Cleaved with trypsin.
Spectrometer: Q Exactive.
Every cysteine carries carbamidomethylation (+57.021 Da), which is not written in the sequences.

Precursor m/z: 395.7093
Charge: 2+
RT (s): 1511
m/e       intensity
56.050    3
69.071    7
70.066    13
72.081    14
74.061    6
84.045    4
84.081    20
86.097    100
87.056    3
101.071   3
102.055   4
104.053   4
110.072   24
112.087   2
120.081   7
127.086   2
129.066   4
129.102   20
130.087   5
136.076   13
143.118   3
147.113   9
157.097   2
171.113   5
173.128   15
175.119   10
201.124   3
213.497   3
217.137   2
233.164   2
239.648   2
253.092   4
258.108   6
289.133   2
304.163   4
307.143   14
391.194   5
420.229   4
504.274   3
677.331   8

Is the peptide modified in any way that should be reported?
No, there is none to report.

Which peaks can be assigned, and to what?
[(86.10, "Imm-L/I"), (129.10, "y1-H2O"), (84.08, "Imm-K-NH3"), (307.14, "y2"), (147.11, "y1"), (677.33, "y6"), (258.11, "internal GAE"), (171.11, "b2"), (130.09, "y1-NH3"), (420.23, "y3"), (129.07, "internal GA"), (84.05, "Imm-E-H2O"), (102.06, "Imm-E"), (101.07, "internal GA-CO"), (143.12, "a2"), (289.13, "y2-H2O")]

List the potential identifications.
IGAEICK
ID confidence: 99%

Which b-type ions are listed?
b2.

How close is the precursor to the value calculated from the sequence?
theoretical_mz=395.7100; error=-1.8 ppm.

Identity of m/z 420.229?
At m/z 420.229 the ion is y3, which denotes the last 3 residues (ICK), charge 1+.

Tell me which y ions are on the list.
y1, y2, y3 and y6.